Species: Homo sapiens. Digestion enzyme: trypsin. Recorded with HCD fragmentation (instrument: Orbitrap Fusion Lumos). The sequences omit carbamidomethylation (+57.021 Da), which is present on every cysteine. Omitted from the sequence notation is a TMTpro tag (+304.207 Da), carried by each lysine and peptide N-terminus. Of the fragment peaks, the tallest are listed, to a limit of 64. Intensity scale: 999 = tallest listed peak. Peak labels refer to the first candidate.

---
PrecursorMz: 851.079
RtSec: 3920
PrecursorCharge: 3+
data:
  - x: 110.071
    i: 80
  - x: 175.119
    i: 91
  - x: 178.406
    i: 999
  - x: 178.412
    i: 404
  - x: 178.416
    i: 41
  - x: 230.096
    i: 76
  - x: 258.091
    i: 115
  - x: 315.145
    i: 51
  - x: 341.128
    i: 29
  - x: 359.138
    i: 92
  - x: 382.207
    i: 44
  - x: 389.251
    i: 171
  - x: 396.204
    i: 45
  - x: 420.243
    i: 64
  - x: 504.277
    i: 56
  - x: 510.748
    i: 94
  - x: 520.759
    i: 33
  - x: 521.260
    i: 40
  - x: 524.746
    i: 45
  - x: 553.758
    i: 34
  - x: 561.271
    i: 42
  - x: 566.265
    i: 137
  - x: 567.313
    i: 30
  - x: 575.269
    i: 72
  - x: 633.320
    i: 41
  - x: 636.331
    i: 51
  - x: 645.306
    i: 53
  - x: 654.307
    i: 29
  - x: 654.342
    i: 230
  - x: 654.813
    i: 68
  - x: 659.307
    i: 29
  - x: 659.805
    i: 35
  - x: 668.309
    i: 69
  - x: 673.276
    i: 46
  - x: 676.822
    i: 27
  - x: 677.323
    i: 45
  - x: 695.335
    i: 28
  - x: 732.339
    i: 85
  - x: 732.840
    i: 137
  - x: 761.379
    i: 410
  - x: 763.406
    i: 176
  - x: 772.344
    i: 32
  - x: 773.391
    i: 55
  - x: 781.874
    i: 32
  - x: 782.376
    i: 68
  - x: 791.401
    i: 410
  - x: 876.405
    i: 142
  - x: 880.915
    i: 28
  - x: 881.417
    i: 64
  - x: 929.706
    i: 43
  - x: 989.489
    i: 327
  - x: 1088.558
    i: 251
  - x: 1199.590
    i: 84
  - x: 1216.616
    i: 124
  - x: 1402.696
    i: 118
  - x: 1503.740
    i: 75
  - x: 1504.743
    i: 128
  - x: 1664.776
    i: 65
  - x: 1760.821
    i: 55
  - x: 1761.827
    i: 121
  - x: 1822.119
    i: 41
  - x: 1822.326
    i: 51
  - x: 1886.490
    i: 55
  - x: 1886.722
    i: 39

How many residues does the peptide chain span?
The peptide has 19 residues.

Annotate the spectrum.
[(110.07, "imm. H"), (175.12, "y1"), (230.10, "internal-PC-CO"), (258.09, "internal-PC"), (315.15, "internal-WQ"), (341.13, "internal-PCT-H2O"), (359.14, "internal-PCT"), (389.25, "y3"), (396.20, "b4(2+)"), (420.24, "b1"), (504.28, "y4"), (524.75, "b6(2+)"), (566.27, "b7-H2O(2+)"), (567.31, "b2"), (575.27, "b7(2+)"), (633.32, "y5"), (636.33, "b3-H2O"), (654.34, "b3"), (659.31, "b8-H2O(2+)"), (659.81, "b8-H2O(2+) 13C"), (668.31, "b8(2+)"), (673.28, "internal-PCTWQ"), (732.34, "b9(2+)"), (732.84, "b9(2+) 13C"), (761.38, "y7"), (763.41, "a4"), (772.34, "internal-PCTWQV"), (773.39, "b4-H2O"), (781.87, "b10(2+)"), (791.40, "b4"), (876.41, "y8"), (880.92, "y15(2+)"), (989.49, "y9"), (1088.56, "y10"), (1199.59, "y11-NH3"), (1216.62, "y11"), (1402.70, "y12"), (1503.74, "y13"), (1504.74, "y13 13C"), (1760.82, "y15")]

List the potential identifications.
DFSHPCTWQVLDGAEDTLR, near certain

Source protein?
Haloacid dehalogenase-like hydrolase domain-containing protein 3 (HDHD3, Q9BSH5), residues 104 to 122.